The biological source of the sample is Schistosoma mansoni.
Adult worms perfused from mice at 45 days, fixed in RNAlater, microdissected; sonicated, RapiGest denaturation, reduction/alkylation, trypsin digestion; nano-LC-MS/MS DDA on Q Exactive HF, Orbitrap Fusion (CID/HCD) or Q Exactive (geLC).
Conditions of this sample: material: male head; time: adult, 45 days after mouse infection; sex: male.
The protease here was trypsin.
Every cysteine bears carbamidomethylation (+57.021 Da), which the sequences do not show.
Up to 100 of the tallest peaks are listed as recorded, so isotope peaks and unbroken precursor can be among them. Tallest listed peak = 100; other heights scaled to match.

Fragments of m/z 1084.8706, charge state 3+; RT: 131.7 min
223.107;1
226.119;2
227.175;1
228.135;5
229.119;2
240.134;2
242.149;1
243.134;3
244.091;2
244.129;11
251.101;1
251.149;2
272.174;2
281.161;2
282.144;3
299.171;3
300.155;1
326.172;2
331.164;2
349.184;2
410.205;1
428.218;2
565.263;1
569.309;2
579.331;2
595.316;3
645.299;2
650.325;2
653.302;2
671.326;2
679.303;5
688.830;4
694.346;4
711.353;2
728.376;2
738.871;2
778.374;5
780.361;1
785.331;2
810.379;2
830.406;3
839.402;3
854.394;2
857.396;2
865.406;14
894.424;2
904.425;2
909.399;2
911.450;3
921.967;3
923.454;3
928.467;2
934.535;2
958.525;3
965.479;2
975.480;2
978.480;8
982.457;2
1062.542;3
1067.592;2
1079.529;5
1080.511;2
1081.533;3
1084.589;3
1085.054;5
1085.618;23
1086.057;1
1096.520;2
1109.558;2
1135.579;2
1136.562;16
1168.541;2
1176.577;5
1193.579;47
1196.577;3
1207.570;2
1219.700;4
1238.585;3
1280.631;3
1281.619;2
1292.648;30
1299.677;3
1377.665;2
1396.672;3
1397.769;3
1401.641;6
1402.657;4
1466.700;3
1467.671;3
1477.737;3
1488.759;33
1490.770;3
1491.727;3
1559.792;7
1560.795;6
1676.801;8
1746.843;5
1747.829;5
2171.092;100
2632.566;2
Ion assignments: 349.18 y3, 565.26 y5, 679.30 y6, 778.37 y7, 865.41 y8, 978.48 y9, 1079.53 y10, 1136.56 y11, 1193.58 y12, 1292.65 y13, 1488.76 y15, 1559.79 y16, 965.48 y20^2, 1477.74 y29^2, 228.14 b2, 299.17 b3, 428.22 b4, 281.16 b3-18, 282.14 b3-17, 410.21 b4-18, 653.30 b6-18, 854.39 b8-17, 982.46 b9-18, 1081.53 b10-18, 1168.54 b11-18, 688.83 b13-18^2, 1676.80 b16-17, 1746.84 b17-18, 229.12 int. EV, 243.13 int. LE, 300.16 int. VAE, 1560.80 y16 13C
Possible identities:
* QVAEENSLEVSHAIADAPVVGGTLSVNSESSR	very high
Theoretical neutral mass: 3251.5906 Da; Precursor error: -0.2 ppm; Matched intensity: 44%; Bond coverage: 16 of 31; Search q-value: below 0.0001; Order taken from the database: Q1-V2, E5-H12, A13-D16, P18-V19, S28-E29, S30-R32